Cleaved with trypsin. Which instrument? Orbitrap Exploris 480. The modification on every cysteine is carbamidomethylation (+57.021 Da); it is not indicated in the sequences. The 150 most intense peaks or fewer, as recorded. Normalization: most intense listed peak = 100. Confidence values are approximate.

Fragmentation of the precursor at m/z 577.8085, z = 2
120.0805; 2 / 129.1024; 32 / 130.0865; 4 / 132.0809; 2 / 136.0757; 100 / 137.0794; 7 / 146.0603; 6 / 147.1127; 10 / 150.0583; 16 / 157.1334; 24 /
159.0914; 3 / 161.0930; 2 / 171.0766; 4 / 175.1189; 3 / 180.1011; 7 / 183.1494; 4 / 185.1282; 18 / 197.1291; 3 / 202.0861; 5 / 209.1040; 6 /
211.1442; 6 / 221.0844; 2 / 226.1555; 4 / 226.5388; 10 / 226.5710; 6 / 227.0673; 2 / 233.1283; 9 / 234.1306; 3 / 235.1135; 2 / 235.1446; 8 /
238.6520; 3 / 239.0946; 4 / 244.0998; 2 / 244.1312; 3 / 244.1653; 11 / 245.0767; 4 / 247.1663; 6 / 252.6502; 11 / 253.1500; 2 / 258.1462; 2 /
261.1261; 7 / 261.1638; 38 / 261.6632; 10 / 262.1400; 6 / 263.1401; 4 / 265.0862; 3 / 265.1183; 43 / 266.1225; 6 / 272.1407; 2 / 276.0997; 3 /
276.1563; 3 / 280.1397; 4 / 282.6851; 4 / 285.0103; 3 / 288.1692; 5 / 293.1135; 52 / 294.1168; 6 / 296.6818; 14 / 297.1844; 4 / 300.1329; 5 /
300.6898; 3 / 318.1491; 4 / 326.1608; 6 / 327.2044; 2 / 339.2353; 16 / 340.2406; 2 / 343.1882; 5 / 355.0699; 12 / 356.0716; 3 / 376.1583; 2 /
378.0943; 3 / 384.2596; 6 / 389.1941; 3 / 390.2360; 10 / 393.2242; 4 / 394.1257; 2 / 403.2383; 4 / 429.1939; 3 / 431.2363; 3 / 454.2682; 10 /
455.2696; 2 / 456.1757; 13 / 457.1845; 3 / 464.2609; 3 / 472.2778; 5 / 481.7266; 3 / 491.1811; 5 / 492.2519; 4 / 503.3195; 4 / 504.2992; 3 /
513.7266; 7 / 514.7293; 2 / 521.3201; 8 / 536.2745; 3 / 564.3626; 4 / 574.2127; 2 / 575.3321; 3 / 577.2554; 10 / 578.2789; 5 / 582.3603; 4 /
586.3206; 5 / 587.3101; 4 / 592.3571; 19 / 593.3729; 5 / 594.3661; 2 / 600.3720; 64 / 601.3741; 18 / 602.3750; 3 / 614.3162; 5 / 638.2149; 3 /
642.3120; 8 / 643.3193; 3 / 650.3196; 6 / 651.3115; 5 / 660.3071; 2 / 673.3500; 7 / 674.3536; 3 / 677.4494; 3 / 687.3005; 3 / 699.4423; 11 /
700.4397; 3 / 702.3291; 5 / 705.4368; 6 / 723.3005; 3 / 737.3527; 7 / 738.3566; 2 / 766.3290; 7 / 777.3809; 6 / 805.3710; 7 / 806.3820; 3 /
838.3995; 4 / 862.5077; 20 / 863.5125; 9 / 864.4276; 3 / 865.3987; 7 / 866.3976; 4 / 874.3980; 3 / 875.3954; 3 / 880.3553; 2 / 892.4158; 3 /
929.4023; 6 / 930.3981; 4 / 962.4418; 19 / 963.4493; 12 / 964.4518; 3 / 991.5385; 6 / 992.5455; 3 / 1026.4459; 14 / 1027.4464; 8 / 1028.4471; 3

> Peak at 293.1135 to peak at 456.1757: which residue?
The gap equals 163.0622 and corresponds to tyrosine (Y), which has a residue mass of 163.0633.

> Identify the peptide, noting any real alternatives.
YEYVPLKDK (confidence 0.99)

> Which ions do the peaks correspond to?
136.08: immonium Y; 600.37: y5; 293.11: b2; 265.12: a2; 129.10: y1-H2O; 862.51: y7; 601.37: y5 isotope; 456.18: b3; 699.44: y6; 454.27: internal-PLKD; 390.24: y3; 147.11: y1; 863.51: y7 isotope; 137.08: immonium Y isotope; 991.54: y8; 294.12: b2 isotope; 266.12: a2 isotope; 262.14: y2; 130.09: y1-NH3; 582.36: y5-H2O; 503.32: y4; 992.55: y8 isotope; 700.44: y6 isotope; 300.69: y5^2; 244.13: y2-H2O; 602.38: y5 2nd isotope; 455.27: internal-PLKD isotope

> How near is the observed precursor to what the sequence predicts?
Compared with the calculated m/z (577.8082), the error amounts to +0.5 ppm.

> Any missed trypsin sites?
1 left uncut: after K7.